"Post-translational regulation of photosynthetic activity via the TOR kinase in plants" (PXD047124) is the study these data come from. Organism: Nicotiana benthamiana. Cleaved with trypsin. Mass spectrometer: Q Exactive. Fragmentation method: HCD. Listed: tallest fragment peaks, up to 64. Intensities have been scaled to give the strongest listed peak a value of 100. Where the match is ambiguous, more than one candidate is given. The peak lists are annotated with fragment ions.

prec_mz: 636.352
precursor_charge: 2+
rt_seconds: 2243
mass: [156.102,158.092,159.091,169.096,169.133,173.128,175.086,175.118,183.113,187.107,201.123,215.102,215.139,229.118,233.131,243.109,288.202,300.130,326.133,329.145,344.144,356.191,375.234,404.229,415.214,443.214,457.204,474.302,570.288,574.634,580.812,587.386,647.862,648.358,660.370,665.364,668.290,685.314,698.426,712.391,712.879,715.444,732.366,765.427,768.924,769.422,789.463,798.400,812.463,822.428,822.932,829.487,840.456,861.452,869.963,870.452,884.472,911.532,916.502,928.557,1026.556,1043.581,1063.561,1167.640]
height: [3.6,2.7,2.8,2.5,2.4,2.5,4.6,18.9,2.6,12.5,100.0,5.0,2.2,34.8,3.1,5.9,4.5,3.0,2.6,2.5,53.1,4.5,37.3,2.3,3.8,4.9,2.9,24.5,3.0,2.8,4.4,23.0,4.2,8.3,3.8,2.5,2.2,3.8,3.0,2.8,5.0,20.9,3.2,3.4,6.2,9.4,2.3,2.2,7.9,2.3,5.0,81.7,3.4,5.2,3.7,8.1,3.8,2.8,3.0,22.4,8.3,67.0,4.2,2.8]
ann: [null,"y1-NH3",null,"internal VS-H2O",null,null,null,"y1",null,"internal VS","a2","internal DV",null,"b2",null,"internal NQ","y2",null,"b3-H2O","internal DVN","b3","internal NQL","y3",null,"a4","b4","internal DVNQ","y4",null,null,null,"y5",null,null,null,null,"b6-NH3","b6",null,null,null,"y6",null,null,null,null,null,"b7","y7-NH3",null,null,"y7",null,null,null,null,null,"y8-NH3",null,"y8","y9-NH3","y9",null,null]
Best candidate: DIDVNQLVSLR
Confidence: 99%
Modified residues: none | Calculated mass: 1270.6881 Da | Explained intensity: 81% | Bond coverage: 9 of 10 | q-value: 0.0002 | Precursor neutral mass: 1270.689 Da